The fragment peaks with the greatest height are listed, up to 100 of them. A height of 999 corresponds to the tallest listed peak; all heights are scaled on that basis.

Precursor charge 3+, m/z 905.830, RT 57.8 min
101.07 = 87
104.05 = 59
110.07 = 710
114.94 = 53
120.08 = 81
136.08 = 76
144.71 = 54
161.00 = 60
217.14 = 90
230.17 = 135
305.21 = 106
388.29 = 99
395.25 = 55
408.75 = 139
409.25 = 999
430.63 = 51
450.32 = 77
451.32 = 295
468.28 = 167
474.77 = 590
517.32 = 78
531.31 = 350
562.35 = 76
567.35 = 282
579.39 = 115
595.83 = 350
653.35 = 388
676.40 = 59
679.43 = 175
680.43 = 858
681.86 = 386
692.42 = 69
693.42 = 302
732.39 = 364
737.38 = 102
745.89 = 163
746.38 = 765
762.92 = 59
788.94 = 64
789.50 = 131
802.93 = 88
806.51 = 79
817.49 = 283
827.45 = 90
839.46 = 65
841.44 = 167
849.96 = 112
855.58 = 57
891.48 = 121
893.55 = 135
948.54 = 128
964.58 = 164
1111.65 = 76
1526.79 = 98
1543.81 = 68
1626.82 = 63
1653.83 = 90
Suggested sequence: (tmtpro)-YVLHMIEDGEIFASINQK(tmtpro) (0.99)
Mods: a TMTpro tag on the N-terminus and a TMTpro tag on K18 | Share of listed intensity explained: 75% | Bonds covered: 17 of 17 | Source protein: COP9 signalosome complex subunit 3 (Cops3, O88543) | Measured neutral mass: 2714.468 Da
Peaks accounted for: imm Q 101.07; imm M 104.05; imm H 110.07; imm F 120.08; imm Y 136.08; tag ion 305.21; b(4)^2+ 409.25; y(1) 451.32; b(1) 468.28; b(5)^2+ 474.77; b(6)^2+ 531.31; y(2)-NH3 562.35; b(2) 567.35; y(2) 579.39; b(7)^2+ 595.83; b(8)^2+ 653.35; y(3)-NH3 676.40; b(3) 680.43; b(9)^2+ 681.86; y(3) 693.42; b(10)-H2O^2+ 737.38; b(10)^2+ 746.38; a(4) 789.50; b(11)^2+ 802.93; y(4) 806.51; b(4) 817.49; y(5) 893.55; b(5) 948.54; y(6) 964.58; y(7) 1111.65

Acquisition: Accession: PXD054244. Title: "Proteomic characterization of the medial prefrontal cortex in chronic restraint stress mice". The specimen is from Mus musculus. Conditions of this sample: material: medial prefrontal cortex. The peptides result from digestion with trypsin. Data acquired on Orbitrap Fusion Lumos.